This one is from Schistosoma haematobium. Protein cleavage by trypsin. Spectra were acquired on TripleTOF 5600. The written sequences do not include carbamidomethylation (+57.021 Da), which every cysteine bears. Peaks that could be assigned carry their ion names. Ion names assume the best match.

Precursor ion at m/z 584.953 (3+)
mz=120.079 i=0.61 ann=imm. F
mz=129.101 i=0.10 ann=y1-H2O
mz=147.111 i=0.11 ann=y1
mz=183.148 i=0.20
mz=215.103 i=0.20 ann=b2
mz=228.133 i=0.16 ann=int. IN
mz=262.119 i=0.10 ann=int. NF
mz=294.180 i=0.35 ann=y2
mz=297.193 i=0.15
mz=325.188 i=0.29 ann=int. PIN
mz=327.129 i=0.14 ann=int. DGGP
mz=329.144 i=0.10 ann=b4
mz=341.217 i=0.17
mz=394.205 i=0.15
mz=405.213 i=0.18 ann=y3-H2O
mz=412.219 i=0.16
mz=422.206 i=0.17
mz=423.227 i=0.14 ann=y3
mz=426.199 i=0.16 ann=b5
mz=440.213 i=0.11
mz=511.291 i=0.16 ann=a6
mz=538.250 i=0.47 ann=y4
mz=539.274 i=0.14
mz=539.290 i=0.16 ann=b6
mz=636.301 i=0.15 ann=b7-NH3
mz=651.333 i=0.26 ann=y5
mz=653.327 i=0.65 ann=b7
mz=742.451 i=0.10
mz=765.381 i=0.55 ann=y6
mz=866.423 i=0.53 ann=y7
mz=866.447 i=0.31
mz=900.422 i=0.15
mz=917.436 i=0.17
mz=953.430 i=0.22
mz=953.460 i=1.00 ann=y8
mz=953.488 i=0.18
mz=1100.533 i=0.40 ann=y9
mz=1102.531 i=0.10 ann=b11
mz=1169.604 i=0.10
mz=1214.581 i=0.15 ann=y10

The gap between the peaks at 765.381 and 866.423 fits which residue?
The spacing comes out at 101.042. That corresponds to threonine (T), residue mass 101.048.

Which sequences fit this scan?
VDGGPINFSTNLDEFK, probability 99%

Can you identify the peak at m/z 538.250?
Assignment for m/z 538.250: y4, i.e. the last 4 residues (DEFK), charge 1+.

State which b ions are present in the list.
b2, b4, b5, b6, b7 and b11.

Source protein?
Alpha-galactosidase (MS3_00000637, A0A922IM10), residues 204 to 219 (shared; other genes: 1).

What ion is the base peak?
For m/z 953.460, the assignment is y8: the last 8 residues (STNLDEFK), charge 1+.